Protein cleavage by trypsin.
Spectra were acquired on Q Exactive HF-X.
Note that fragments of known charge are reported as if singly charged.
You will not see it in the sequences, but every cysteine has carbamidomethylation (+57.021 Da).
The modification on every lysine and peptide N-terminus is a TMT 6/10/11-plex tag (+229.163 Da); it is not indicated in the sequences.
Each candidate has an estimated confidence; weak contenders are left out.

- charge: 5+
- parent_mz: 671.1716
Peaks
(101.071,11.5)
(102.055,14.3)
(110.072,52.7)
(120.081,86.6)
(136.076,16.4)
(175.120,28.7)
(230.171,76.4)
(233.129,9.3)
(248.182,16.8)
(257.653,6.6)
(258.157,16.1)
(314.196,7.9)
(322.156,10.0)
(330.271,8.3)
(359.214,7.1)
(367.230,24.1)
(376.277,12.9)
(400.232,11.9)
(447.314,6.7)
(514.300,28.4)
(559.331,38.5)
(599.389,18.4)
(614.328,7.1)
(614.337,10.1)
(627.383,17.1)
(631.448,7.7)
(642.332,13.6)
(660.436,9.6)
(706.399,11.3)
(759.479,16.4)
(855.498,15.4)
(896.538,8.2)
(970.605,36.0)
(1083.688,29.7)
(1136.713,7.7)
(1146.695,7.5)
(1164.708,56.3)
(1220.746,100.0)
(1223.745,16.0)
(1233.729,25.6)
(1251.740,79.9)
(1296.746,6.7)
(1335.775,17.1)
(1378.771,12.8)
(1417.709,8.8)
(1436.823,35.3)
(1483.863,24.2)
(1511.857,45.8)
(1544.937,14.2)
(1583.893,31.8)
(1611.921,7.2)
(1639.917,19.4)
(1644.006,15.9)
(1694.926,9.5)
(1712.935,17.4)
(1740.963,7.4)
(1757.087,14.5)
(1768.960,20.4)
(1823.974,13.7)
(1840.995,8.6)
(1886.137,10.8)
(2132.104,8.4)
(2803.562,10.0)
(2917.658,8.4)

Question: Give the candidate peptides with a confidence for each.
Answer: ETVFTKSPYQEFTDHLVKTHTR [high]

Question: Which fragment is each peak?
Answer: 1220.746 y8; 120.081 Imm-F; 1251.740 b7; 230.171 cleaved tag; 1164.708 b6; 110.072 Imm-H; 1511.857 b9; 559.331 b3; 970.605 y6; 1436.823 y10; 1583.893 y11; 1083.688 y7; 175.120 y1; 1233.729 b7-H2O; 1483.863 a9; 1768.960 b11; 1639.917 b10; 1712.935 y12; 1335.775 y9; 136.076 Imm-Y; 258.157 y2-H2O; 1223.745 a7; 102.055 Imm-E; 1823.974 y13-NH3; 101.071 Imm-Q; 706.399 b4; 614.337 y13+++; 1694.926 y12-H2O; 1840.995 y13; 2132.104 b14; 1136.713 a6; 1146.695 b6-H2O; 1740.963 a11; 1611.921 a10; 359.214 b1

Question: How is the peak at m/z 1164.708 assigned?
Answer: At m/z 1164.708: b6, corresponding to the first 6 residues (ETVFTK), charge 1+.

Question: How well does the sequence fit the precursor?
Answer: That is an error of -0.5 ppm, since the calculated m/z is 671.1719.

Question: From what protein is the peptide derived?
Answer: Small ribosomal subunit protein uS5 (RPS2, P15880), residues 258 to 279.

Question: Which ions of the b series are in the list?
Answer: b1, b3, b4, b6, b7, b9, b10, b11 and b14.